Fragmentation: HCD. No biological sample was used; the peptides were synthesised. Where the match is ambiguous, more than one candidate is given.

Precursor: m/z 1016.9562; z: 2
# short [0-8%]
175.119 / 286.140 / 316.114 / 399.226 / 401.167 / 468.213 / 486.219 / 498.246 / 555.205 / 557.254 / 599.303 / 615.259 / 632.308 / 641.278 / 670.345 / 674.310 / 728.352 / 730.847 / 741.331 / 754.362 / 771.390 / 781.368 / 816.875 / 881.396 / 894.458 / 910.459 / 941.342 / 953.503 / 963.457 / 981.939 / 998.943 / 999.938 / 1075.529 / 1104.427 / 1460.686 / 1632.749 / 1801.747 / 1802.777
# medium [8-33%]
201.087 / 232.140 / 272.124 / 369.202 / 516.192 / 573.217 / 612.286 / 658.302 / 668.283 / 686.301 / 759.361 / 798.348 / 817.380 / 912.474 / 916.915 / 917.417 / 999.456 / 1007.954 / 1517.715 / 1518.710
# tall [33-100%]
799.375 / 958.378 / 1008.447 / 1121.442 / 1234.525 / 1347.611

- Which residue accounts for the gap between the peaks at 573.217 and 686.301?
  The residue matching the gap of 113.084 is leucine or isoleucine (L/I), residue mass 113.084.

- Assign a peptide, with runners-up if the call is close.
  AEAEDGLLLYC[Carbamidomethyl]GENEHGR
Reliability: 0.99

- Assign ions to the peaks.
  175.119 [y1 +R] | 232.140 [y2 +G] | 369.202 [y3 +H] | 498.246 [y4 +E] | 612.286 [y5 +N] | 741.331 [y6 +E] | 798.348 [y7 +G] | 958.378 [y8 +C[Carbamidomethyl]] | 1121.442 [y9 +Y] | 1234.525 [y10 +L] | 1347.611 [y11 +L] | 674.310 [y11²⁺] | 1460.686 [y12 +L] | 730.847 [y12²⁺] | 1517.715 [y13 +G] | 759.361 [y13²⁺] | 1632.749 [y14 +D] | 816.875 [y14²⁺] | 881.396 [y15²⁺ +E] | 916.915 [y16²⁺ +A] | 201.087 [b2 +AE] | 272.124 [b3 +A] | 401.167 [b4 +E] | 516.192 [b5 +D] | 573.217 [b6 +G] | 686.301 [b7 +L] | 799.375 [b8 +L] | 912.474 [b9 +L] | 1075.529 [b10 +Y] | 941.342 [y8-NH3] | 1104.427 [y9-NH3] | 555.205 [b6-H2O] | 668.283 [b7-H2O] | 781.368 [b8-H2O] | 894.458 [b9-H2O] | 658.302 [a7] | 771.390 [a8] | 1007.954 [parent-H2O²⁺] | 1008.447 [parent-NH3²⁺] | 286.140 [DGL internal] | 316.114 [AED internal] | 399.226 [DGLL internal] | 817.380 [y14²⁺ M+1] | 917.417 [y16²⁺ M+1] | 1518.710 [y13 M+1]

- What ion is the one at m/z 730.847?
  m/z 730.847 is labelled y12²⁺, which refers to the last 12 residues (LLLYCGENEHGR), charge 2+.